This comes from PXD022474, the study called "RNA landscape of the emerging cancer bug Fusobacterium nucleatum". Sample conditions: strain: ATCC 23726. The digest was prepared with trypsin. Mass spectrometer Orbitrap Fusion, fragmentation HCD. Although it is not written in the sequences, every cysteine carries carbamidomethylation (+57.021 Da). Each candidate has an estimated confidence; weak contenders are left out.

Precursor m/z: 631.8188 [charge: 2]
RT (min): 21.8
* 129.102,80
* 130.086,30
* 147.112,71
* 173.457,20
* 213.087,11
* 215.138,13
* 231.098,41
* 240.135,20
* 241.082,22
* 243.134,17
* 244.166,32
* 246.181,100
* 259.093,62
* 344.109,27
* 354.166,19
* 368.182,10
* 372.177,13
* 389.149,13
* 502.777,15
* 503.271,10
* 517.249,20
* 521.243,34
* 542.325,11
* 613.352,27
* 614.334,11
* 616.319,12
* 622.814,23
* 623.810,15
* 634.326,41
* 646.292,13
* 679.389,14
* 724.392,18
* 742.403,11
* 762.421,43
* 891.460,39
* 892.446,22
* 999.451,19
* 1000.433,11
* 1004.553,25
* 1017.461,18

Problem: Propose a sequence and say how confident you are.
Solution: EELEKICDVK (0.99)

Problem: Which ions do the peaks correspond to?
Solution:
m/z 129.102: y1-H2O+
m/z 130.086: y1-NH3+
m/z 147.112: y1+
m/z 215.138: EL-CO internal
m/z 231.098: a2+
m/z 241.082: b2-H2O+
m/z 243.134: EL internal
m/z 246.181: y2+
m/z 259.093: b2+
m/z 354.166: b3-H2O+
m/z 372.177: b3+
m/z 389.149: ICD internal
m/z 502.777: y8++
m/z 517.249: KICD internal
m/z 521.243: y4+
m/z 616.319: y5-H2O+
m/z 622.814: precursor-H2O++
m/z 634.326: y5+
m/z 724.392: b6-H2O+
m/z 742.403: b6+
m/z 762.421: y6+
m/z 891.460: y7+
m/z 999.451: b8-H2O+
m/z 1000.433: b8-NH3+
m/z 1004.553: y8+
m/z 1017.461: b8+

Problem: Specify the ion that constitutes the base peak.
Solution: The m/z 246.181 peak is y2+, meaning the last 2 residues (VK), charge 1+.